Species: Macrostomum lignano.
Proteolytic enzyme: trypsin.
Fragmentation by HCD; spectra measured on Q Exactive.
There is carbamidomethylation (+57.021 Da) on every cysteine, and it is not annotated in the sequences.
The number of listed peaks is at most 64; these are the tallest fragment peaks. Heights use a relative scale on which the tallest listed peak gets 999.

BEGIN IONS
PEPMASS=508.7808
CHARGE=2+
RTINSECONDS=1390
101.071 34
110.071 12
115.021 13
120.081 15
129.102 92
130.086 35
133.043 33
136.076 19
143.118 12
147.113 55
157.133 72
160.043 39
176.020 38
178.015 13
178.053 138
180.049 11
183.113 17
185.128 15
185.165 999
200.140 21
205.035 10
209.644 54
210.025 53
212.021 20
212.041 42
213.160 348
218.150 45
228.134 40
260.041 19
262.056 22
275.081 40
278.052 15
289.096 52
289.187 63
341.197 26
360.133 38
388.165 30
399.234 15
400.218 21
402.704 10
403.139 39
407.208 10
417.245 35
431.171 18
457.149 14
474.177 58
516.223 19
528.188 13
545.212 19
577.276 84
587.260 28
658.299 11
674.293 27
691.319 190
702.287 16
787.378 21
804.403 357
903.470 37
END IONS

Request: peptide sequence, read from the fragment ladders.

Charge 2+ and m/z 508.7808 put the neutral mass of the precursor at 1015.547 Da.

We read the y series from the C-terminus, starting from water plus a proton (19.018):
y1 147.113: +128.095 = K
y2 218.150: +71.037 = A
y3 289.187: +71.037 = A
y4 417.245: +128.058 = Q
y5 577.276: +160.031 = C(+57.02)
y6 691.319: +114.043 = N
y7 804.403: +113.084 = L/I
y8 903.470: +99.067 = V
Subtracting the last y ion from MH+: 113.08 = L/I

So the match is LVINCQAAK, and its mass works out to 1015.548 Da. Caveat: nothing in these steps tells L from I.

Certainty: 99%
What each peak is:
101.071,immonium Q
129.102,y1-18
130.086,y1-17
133.043,immonium C(cam)
147.113,y1
185.165,a2
200.140,y2-18
213.160,b2
218.150,y2
228.134,internal IN
275.081,internal NC
289.096,internal CQ
289.187,y3
360.133,internal CQA
388.165,internal INC
399.234,y4-18
400.218,y4-17
402.704,y7^2
403.139,internal NCQ
417.245,y4
431.171,internal CQAA
474.177,internal NCQA
516.223,internal INCQ
577.276,y5
674.293,y6-17
691.319,y6
787.378,y7-17
804.403,y7
903.470,y8